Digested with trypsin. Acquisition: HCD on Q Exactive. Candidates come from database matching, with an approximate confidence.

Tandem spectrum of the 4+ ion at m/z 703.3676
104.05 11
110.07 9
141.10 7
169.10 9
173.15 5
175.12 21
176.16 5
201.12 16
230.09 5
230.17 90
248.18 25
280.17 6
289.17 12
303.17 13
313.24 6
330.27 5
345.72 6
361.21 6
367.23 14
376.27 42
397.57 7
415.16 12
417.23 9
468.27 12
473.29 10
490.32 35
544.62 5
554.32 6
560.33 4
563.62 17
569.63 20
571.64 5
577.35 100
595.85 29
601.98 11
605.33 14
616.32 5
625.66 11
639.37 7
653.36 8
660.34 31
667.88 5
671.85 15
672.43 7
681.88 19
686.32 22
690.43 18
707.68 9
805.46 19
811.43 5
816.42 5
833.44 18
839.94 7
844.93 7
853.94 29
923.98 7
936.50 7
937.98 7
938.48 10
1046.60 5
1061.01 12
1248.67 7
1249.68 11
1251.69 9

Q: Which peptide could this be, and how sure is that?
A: [TMT6plex]-HTHIDK[TMT6plex]PDC[Carbamidomethyl]SGPAMDISNK[TMT6plex] [high]

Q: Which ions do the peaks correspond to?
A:
* 376.27 = y1 +K[TMT6plex]
* 490.32 = y2 +N
* 577.35 = y3 +S
* 690.43 = y4 +I
* 805.46 = y5 +D
* 936.50 = y6 +M
* 367.23 = b1 +[TMT6plex]-H
* 468.27 = b2 +T
* 605.33 = b3 +H
* 303.17 = b3^2
* 833.44 = b5 +ID
* 417.23 = b5^2
* 595.85 = b6^2 +K[TMT6plex]
* 397.57 = b6^3
* 853.94 = b11^2
* 569.63 = b11^3
* 601.98 = b12^3 +P
* 937.98 = b13^2 +A
* 625.66 = b13^3
* 1061.01 = b15^2 +MD
* 707.68 = b15^3
* 473.29 = y2-NH3
* 560.33 = y3-NH3
* 816.42 = b10-H2O^2
* 844.93 = b11-H2O^2
* 141.10 = int(PA-CO)
* 169.10 = int(PA)
* 201.12 = int(IS)
* 415.16 = int(PAMD)
* 104.05 = Imm-M
* 110.07 = Imm-H
* 230.17 = cleaved tag
* 938.48 = b13^2+i

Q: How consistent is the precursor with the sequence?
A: Theory gives m/z 703.3688; the error is then -1.7 ppm.